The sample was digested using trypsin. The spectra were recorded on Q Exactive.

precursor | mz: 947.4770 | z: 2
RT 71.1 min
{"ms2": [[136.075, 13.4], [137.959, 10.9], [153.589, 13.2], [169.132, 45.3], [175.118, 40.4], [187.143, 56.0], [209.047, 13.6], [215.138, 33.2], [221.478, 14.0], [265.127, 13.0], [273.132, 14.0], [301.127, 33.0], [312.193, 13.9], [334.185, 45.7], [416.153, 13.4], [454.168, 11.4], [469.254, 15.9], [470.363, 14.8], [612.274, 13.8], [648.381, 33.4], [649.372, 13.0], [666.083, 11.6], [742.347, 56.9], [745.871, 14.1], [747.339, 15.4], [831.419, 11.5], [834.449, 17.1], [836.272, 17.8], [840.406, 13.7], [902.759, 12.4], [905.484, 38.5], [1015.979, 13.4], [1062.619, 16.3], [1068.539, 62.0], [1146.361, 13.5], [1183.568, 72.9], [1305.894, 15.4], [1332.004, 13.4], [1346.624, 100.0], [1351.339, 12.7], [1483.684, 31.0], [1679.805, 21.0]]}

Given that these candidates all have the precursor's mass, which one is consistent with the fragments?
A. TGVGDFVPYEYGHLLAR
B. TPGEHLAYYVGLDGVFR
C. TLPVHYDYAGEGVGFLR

Choice C, TLPVHYDYAGEGVGFLR.

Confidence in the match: high, 99%
Explained peaks:
y12 1346.624
y11 1183.568
y10 1068.539
y13²⁺ 742.347
a2 187.143
internal-PVH 334.185
y1 175.118
y9 905.484
y6 648.381
b2 215.138
internal-HY 301.127
y13 1483.684
y15 1679.805
y8 834.449
internal-HY-CO 273.132
b3 312.193
internal-PVHYD 612.274
y15²⁺ 840.406
imm Y 136.075
internal-HYD 416.153